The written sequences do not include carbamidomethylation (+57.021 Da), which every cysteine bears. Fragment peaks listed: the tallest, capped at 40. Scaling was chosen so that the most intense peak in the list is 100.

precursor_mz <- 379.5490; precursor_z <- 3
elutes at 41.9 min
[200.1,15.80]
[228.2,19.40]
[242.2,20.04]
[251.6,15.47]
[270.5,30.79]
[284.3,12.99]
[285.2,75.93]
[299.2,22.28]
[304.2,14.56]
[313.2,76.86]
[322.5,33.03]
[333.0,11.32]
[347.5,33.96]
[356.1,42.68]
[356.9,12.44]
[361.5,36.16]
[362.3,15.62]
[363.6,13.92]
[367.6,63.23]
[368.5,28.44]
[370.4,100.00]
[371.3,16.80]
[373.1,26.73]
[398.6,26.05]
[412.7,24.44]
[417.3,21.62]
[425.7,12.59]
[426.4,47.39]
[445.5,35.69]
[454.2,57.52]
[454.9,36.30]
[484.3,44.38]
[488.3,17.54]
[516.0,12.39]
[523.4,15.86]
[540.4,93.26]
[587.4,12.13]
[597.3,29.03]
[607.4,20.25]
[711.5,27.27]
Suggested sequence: TK[Label:13C(6)15N(2)]DMINIASK[Label:13C(6)15N(2)]
Est. probability: 99%
Alternatives: none
Chemical formula: C35[13C]12H85N9[15N]4O16S; Theoretical neutral mass: 1135.6242 Da; Error: +0.9 ppm; Backbone bonds with an ion: 5 of 9; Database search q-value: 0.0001; Organism: Staphylococcus aureus; Order not shown by the fragments: T1-M4, S9-K10
Interpreted peaks: 242.2 -> y_2 | 270.5 -> y_5 2+ | 299.2 -> b_5 2+ | 313.2 -> y_3 | 356.1 -> b_6 2+ | 412.7 -> b_7 2+ | 426.4 -> y_4 | 484.3 -> b_4 | 540.4 -> y_5 | 597.3 -> b_5 | 711.5 -> b_6

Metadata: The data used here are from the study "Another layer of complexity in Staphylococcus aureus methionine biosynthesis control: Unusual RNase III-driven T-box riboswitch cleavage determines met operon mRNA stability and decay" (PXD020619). The specimen is from Staphylococcus aureus subsp. aureus str. Newman. Proteins were cut into peptides with trypsin. The peptide ions were fragmented by CID. Fragments were measured at unit resolution, so match them within 0.5 m/z.